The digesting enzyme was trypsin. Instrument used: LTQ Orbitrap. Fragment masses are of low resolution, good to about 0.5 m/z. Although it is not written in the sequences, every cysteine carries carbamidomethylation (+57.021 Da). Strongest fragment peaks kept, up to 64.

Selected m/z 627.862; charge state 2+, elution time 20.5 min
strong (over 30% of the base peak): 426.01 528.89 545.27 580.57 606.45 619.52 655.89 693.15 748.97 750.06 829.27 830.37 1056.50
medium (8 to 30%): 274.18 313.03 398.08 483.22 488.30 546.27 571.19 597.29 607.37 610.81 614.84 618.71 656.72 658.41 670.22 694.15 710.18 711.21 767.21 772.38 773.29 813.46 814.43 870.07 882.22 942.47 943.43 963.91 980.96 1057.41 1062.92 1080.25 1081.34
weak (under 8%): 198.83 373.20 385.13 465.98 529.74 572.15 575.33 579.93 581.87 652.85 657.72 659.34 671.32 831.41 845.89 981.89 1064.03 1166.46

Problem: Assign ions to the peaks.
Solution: 274.18 (y2); 373.20 (y3); 488.30 (y4); 545.27 (y5); 658.41 (y6); 772.38 (y7); 829.27 (y8); 942.47 (y9); 1056.50 (y10); 528.89 (y10^2); 198.83 (b2); 313.03 (b3); 426.01 (b4); 483.22 (b5); 597.29 (b6); 710.18 (b7); 767.21 (b8); 882.22 (b9); 398.08 (a4); 618.71 (precursor-18^2); 546.27 (y5+i); 659.34 (y6+i); 711.21 (b7+i); 773.29 (y7+i); 830.37 (y8+i); 943.43 (y9+i); 1057.41 (y10+i)

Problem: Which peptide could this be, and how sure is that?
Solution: VVNLGNLGDVVR, almost certain

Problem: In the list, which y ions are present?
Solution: y2, y3, y4, y5, y6, y7, y8, y9 and y10.

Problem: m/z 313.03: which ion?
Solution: m/z 313.03 is identified as b3, representing the first 3 residues (VVN), charge 1+.

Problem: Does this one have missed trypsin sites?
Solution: No, none.

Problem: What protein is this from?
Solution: Large ribosomal subunit protein bL9 (rplI, B2UAG7, Ralstonia pickettii), residues 9 to 20.